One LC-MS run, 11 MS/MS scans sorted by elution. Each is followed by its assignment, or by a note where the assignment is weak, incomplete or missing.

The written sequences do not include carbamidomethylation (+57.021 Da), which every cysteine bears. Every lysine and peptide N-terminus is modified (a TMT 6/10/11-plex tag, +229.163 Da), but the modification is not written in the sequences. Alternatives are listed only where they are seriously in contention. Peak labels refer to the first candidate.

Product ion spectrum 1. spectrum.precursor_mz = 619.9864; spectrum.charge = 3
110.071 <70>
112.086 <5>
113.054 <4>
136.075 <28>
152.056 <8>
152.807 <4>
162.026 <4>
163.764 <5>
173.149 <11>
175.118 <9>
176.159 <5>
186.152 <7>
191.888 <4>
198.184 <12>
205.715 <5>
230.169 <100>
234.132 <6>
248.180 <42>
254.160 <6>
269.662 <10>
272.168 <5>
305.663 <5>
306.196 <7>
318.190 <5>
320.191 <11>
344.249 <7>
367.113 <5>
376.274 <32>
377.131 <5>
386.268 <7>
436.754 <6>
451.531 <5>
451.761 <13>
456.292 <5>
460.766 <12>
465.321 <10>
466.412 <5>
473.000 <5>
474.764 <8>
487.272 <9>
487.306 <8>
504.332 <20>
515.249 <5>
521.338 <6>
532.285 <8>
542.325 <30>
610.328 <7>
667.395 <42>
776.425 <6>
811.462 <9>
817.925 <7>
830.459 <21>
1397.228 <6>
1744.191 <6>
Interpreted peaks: y1 +K 376.274; y2 +Q 504.332; y3 +Y 667.395; y4 +Y 830.459; b1 +R 386.268; y2-NH3 487.306; b3-H3PO4 542.325; b4-H3PO4++ 320.191; immonium H 110.071; immonium R-NH3 112.086; immonium Y 136.075; cleaved tag 230.169
Sequence: RSS[Phospho]PPGHYYQK [more likely than not, 65%] / RS[Phospho]SPPGHYYQK [less likely, 30%]

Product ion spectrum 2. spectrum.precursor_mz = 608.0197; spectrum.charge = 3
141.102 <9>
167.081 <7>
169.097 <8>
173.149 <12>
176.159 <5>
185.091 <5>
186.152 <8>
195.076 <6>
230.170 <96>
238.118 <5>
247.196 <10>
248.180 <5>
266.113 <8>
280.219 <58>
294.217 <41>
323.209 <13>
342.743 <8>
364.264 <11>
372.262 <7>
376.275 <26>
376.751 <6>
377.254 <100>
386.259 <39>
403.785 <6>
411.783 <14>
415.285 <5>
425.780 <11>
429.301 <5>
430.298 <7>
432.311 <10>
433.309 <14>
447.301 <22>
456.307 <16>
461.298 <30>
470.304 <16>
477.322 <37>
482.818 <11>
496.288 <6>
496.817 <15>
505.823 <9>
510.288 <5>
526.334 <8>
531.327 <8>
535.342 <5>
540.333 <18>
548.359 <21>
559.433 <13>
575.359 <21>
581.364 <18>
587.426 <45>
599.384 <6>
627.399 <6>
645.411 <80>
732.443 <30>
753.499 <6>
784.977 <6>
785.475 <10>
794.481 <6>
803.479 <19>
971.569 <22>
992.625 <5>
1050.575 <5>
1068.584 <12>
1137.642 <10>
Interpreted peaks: y1 +K 376.275; y2 +T 477.322; y3 +A 548.359; y4 +P 645.411; y4++ 323.209; y5 +S 732.443; y6 +A 803.479; y8 +PA 971.569; b1 +K 587.426; b1++ 294.217; b2++ +P 342.743; b5++ +S[Phospho]PA 510.288; y3-NH3 531.327; y4-H2O 627.399; y6-H2O 785.475; y10-H3PO4 1137.642; b3-H3PO4 753.499; b3-H3PO4++ 377.254; b4-H3PO4++ 425.780; b5-H3PO4++ 461.298; b6-H3PO4 992.625; b6-H3PO4++ 496.817; b7-H3PO4++ 540.333; a1 559.433; prec-H3PO4+++ 575.359; internal PA-CO 141.102; internal SP-H2O 167.081; internal PA 169.097; internal SP 185.091; cleaved tag 230.170
Sequence: KPS[Phospho]PAASPATK [almost certain, 99%]

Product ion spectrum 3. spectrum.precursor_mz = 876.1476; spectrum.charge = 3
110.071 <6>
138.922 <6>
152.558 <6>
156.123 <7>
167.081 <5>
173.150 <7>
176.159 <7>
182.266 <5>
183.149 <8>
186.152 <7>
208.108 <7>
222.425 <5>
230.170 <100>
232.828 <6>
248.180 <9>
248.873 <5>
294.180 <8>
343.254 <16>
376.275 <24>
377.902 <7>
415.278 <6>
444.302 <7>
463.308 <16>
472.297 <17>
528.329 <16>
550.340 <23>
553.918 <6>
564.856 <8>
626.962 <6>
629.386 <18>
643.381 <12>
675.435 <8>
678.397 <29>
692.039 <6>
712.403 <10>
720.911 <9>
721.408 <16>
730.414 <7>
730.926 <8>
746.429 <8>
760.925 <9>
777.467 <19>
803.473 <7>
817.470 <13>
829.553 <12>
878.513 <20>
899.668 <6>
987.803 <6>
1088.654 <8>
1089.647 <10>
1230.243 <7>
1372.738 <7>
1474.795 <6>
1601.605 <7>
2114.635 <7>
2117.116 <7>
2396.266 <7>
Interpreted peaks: y1 +K 376.275; y2 +S 463.308; y3 +S 550.340; y4 +Q 678.397; y5 +V 777.467; y6 +T 878.513; y8 +PI 1088.654; b1 +L 343.254; b2 +E 472.297; b3 +K 829.553; b3++ 415.278; b5++ +PE 528.329; b9-H3PO4++ 720.911; a2 444.302; cleaved tag 230.170
Sequence: LEKPETQSS[Phospho]PITVQSSK [more likely than not, 75%] / LEKPETQS[Phospho]SPITVQSSK [less likely, 15%] / LEKPET[Phospho]QSSPITVQSSK [less likely, 10%]

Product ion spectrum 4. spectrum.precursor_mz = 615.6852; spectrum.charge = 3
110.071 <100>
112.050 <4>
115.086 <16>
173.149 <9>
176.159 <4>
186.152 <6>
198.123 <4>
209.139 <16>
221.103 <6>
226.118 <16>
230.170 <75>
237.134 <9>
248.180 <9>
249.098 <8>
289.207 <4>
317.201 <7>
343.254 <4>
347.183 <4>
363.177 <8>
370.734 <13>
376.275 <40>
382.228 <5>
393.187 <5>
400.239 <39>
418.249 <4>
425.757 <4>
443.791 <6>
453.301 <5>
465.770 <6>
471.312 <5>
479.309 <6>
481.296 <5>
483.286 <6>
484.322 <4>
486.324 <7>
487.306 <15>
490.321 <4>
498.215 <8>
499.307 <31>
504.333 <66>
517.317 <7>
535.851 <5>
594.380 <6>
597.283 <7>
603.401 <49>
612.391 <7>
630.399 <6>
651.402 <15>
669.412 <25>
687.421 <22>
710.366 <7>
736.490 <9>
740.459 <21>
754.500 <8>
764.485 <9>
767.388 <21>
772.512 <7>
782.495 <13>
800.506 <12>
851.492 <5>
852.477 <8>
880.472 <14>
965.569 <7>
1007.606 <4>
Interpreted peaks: y1 +K 376.275; y2 +Q 504.333; y3 +V 603.401; y4 +H 740.459; y4++ 370.734; y6 +PQ 965.569; y6++ 483.286; b1 +S 317.201; b2 +T[Phospho] 498.215; b3 +V 597.283; b4 +L 710.366; b5 +G 767.388; b6 +L 880.472; y2-H2O 486.324; y2-NH3 487.306; y5-NH3 851.492; b2-H3PO4 400.239; b3-H3PO4 499.307; b4-H3PO4 612.391; b5-H3PO4 669.412; b6-H3PO4 782.495; b8-H3PO4 1007.606; a1 289.207; a6 852.477; internal PQ-CO 198.123; internal HV-CO 209.139; internal PQ 226.118; internal HV 237.134; internal PQH 363.177; immonium H 110.071; cleaved tag 230.170
Sequence: ST[Phospho]VLGLPQHVQK [almost certain, 98%]

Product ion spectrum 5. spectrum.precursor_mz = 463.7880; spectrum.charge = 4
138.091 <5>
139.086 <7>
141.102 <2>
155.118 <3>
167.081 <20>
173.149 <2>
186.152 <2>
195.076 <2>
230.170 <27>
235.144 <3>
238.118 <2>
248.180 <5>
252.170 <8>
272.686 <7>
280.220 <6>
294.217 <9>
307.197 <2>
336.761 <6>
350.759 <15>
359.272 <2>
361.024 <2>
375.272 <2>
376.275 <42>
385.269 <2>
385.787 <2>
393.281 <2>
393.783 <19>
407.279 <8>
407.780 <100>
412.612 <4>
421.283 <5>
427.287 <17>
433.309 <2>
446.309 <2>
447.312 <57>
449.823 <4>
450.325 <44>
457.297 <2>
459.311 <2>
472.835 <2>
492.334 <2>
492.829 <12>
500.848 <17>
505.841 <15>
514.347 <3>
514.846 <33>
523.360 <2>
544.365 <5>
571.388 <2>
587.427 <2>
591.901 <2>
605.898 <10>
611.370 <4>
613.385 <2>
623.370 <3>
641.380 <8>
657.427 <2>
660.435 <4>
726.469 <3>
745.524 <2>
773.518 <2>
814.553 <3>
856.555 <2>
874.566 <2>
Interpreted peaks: y1 +K 376.275; y2 +A 447.312; y3 +P 544.365; y3++ 272.686; b1 +K 587.427; b1++ 294.217; b2++ +L 350.759; b3 +N 814.553; b3++ 407.780; b5++ +LT 514.846; b6++ +L 571.388; y4-H3PO4 613.385; y4-H3PO4++ 307.197; y5-H3PO4 726.469; b5-H2O++ 505.841; b7-H3PO4++ 605.898; cleaved tag 230.170
Sequence: KLNLTLS[Phospho]PAK [highly likely, 95%]

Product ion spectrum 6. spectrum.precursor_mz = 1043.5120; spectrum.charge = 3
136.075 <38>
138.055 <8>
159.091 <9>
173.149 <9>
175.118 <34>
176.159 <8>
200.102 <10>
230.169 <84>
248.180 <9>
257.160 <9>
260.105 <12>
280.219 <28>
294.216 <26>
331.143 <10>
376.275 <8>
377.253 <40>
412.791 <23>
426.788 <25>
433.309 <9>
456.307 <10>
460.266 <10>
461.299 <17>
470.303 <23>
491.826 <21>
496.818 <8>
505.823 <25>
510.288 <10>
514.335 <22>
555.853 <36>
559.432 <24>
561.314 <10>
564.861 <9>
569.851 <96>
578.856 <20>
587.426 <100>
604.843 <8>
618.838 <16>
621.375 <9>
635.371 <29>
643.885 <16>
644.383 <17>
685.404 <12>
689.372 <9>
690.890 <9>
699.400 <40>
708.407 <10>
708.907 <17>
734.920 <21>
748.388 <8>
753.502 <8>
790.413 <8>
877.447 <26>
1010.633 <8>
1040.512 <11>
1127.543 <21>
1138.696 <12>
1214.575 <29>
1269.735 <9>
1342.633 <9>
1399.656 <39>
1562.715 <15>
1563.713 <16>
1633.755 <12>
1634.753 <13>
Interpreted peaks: y1 +R 175.118; y3 +WV 460.266; y4 +T 561.314; y5 +Q 689.372; y6 +T 790.413; y7 +S 877.447; y8 +Y 1040.512; y9 +S 1127.543; y10 +S 1214.575; y11 +Q 1342.633; y12 +G 1399.656; y13 +Y 1562.715; y14 +A 1633.755; b1 +K 587.426; b1++ 294.216; b7++ 618.838; b9++ +MQ 748.388; y2-NH3 257.160; b3-H3PO4 753.502; b3-H3PO4++ 377.253; b4-H3PO4++ 426.788; b5-H3PO4++ 470.303; b5-H2O++ 510.288; b6-H3PO4 1010.633; b6-H3PO4++ 505.823; b7-H3PO4 1138.696; b7-H3PO4++ 569.851; b8-H3PO4 1269.735; b8-H3PO4++ 635.371; b9-H3PO4++ 699.400; b10-H3PO4++ 734.920; a1 559.432; internal AQ 200.102; internal QM 260.105; internal AQM 331.143; immonium Y 136.075; immonium W 159.091; cleaved tag 230.169; y13 isotope 1563.713; y14 isotope 1634.753
Sequence: KPS[Phospho]VSAQMQAYGQSSYSTQTWVR [almost certain, 98%]

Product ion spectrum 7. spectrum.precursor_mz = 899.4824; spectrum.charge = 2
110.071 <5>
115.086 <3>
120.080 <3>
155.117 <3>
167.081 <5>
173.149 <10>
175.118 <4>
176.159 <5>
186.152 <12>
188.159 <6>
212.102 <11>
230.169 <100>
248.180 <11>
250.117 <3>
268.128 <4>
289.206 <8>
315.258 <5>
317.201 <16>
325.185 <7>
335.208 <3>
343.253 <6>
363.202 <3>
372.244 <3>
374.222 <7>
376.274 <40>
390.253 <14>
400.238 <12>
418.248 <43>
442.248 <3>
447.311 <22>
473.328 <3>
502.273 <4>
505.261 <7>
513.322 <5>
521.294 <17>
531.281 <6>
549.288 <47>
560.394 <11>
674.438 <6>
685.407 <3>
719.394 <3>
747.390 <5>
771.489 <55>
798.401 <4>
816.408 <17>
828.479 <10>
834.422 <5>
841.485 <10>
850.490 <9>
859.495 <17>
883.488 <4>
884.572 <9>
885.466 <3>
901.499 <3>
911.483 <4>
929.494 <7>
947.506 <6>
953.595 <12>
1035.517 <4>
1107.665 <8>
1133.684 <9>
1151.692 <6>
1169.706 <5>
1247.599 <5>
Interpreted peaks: y1 +K 376.274; y2 +A 447.311; y3 +L 560.394; y4 +N 674.438; y5 +P 771.489; y6 +L 884.572; b1 +S 317.201; b2 +T 418.248; b3 +M 549.288; b5 +PT 747.390; y7-H3PO4 953.595; y9-H3PO4 1151.692; b2-H2O 400.238; b3-H2O 531.281; b6-H3PO4 816.408; b7-H3PO4 929.494; a1 289.206; a2 390.253; a3 521.294; a5 719.394; prec-H3PO4++ 850.490; internal PN 212.102; internal LPN 325.185; cleaved tag 230.169
Sequence: STMPTS[Phospho]LPNLAK [almost certain, 99%]

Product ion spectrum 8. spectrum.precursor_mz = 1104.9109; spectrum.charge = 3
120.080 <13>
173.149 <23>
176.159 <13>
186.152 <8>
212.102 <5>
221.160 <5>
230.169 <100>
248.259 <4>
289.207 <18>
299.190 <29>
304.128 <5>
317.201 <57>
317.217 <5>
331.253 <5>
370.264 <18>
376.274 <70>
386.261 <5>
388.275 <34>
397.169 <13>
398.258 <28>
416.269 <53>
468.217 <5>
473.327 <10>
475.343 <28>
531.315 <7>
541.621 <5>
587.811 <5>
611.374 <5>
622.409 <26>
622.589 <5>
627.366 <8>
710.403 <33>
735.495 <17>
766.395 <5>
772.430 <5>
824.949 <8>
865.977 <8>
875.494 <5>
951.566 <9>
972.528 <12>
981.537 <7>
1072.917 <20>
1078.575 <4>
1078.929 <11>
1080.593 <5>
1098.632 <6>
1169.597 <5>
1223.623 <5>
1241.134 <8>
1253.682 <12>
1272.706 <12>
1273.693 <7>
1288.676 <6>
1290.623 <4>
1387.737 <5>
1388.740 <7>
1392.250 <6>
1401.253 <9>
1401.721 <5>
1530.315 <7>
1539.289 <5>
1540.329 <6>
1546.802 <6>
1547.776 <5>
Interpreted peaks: y1 +K 376.274; y2 +V 475.343; y3 +F 622.409; y4 +L 735.495; y6 +SE 951.566; y7 +F 1098.632; y9 +SS 1272.706; b1 +S 317.201; b2 +V 416.269; b4 +PN 627.366; b8++ 587.811; b2-H2O 398.258; b5-H3PO4 710.403; b12-H3PO4++ 772.430; a1 289.207; a2 388.275; internal PN 212.102; internal PNQQ 468.217; immonium F 120.080; cleaved tag 230.169
Sequence: SVPNT[Phospho]PLRPNQQSVVNSSFSELFVK [highly likely, 90%]

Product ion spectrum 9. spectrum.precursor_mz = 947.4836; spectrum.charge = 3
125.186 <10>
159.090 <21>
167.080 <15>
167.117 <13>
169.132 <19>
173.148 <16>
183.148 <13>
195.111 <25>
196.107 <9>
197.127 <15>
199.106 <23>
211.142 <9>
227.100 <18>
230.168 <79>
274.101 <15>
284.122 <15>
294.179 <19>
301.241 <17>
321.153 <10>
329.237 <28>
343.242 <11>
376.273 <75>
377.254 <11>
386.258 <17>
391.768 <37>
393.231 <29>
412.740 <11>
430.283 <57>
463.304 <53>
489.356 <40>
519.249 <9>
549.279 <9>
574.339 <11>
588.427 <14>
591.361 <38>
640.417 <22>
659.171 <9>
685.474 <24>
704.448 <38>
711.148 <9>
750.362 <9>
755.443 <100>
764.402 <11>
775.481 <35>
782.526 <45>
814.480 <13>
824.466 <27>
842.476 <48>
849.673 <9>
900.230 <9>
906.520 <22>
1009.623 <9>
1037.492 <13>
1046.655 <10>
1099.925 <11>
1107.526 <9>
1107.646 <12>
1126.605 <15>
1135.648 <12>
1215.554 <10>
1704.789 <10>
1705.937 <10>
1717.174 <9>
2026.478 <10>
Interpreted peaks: y1 +K 376.273; y2 +S 463.304; y3 +Q 591.361; y4 +L 704.448; y5 +A 775.481; y6 +M 906.520; y8 +GY 1126.605; b1 +V 329.237; b2 +T 430.283; b4 +PI 640.417; b5 +D 755.443; b6 +S 842.476; b9 +PPV 1135.648; y3-NH3 574.339; b6-H2O 824.466; a1 301.241; a6 814.480; a9 1107.646; internal PP-CO 167.117; internal PV-CO 169.132; internal PI-CO 183.148; internal PP 195.111; internal PV 197.127; internal TP 199.106; internal PI 211.142; internal PE 227.100; internal PEG 284.122; internal PPV 294.179; immonium W 159.090; cleaved tag 230.168
Sequence: VTPIDSPPVWS[Phospho]PEGYMALQSK [almost certain, 99%]

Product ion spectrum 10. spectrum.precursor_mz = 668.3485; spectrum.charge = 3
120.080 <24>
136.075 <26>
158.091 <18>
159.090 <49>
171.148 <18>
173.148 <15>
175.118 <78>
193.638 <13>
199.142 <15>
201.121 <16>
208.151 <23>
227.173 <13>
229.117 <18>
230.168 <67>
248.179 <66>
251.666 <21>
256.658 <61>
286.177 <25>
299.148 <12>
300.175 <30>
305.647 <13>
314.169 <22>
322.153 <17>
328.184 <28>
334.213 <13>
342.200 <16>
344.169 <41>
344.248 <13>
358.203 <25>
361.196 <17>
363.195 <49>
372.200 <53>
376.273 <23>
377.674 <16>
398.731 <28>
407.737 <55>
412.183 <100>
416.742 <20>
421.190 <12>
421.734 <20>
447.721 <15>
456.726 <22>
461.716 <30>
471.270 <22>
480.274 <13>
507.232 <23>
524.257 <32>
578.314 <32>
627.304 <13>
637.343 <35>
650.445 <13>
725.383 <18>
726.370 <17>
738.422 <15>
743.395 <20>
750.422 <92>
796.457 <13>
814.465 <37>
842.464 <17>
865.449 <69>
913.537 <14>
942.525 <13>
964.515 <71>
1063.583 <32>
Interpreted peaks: y1 +R 175.118; y2 +W 361.196; y3 +Y 524.257; y4 +L 637.343; y5 +L 750.422; y6 +D 865.449; y7 +V 964.515; y8 +V 1063.583; b1++ +R 193.638; b3++ +GS[Phospho] 305.647; b5++ +SG 377.674; b6++ +S 421.190; b10++ 627.304; y1-NH3 158.091; y2-NH3 344.169; y3-NH3 507.232; b3-H3PO4++ 256.658; b4-H3PO4++ 300.175; b6-H3PO4 743.395; b6-H3PO4++ 372.200; b6-H2O++ 412.183; b7-H3PO4 842.464; b7-H3PO4++ 421.734; b7-H2O++ 461.716; b8-H3PO4++ 471.270; b10-H3PO4++ 578.314; internal VV-CO 171.148; internal VV 199.142; internal DL-CO 201.121; internal LL 227.173; internal DL 229.117; internal VVD 314.169; internal VDL 328.184; internal DLL 342.200; immonium Y 136.075; immonium W 159.090; cleaved tag 230.168
Sequence: RGS[Phospho]SGSVVVDLLYWR [almost certain, 98%]

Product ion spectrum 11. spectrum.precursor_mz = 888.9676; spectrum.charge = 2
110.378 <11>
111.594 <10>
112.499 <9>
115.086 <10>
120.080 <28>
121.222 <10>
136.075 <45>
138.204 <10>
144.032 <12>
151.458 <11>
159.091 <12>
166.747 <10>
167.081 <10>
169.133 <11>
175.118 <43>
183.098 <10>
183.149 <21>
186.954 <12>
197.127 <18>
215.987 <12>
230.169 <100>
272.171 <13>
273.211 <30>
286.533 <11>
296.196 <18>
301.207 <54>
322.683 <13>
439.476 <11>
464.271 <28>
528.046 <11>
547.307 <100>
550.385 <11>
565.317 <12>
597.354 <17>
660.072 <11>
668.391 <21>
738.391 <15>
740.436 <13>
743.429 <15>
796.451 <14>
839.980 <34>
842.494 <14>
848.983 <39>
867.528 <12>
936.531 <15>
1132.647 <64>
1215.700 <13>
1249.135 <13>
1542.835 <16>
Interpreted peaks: y1 +R 175.118; y5 738.391; y7 +VV 936.531; y9 +PV 1132.647; b1 +A 301.207; b2 +Y 464.271; b3-H3PO4 547.307; b5-H3PO4 743.429; b6-H3PO4 842.494; a1 273.211; prec-H3PO4++ 839.980; internal PV-CO 169.133; internal PV 197.127; internal PVV 296.196; immonium Y 136.075; immonium W 159.091; cleaved tag 230.169
Sequence: AYT[Phospho]PVVVTLWYR [almost certain, 99%]

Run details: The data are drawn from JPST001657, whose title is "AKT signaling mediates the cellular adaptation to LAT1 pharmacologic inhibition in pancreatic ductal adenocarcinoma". Sample source (organism): Homo sapiens. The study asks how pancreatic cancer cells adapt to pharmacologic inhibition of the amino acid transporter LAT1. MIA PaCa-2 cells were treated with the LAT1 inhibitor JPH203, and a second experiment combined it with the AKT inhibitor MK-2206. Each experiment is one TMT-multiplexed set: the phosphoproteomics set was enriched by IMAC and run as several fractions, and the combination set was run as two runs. Protease for the digest: trypsin. Instrument used: Q Exactive.